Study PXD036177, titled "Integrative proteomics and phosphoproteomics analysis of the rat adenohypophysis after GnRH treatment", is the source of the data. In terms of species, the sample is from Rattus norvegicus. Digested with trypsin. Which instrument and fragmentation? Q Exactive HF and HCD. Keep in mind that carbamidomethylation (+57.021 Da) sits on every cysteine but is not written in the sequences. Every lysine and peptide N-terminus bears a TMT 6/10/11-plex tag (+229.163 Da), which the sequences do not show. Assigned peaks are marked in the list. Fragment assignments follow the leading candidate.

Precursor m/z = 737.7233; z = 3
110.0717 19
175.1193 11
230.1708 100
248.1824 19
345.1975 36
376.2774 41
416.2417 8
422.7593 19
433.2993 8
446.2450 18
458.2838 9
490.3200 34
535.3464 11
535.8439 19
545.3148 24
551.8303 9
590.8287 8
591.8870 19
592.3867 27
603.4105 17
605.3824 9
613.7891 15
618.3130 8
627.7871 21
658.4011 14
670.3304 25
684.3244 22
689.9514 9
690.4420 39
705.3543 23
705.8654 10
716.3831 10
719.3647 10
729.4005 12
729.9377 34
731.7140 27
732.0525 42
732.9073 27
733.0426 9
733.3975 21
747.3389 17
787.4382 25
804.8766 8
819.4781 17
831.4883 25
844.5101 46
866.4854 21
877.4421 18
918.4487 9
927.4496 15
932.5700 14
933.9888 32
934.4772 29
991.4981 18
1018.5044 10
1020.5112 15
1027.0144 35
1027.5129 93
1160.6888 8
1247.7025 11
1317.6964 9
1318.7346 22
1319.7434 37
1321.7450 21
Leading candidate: no peptide assigned
Measured neutral mass: 2210.148 Da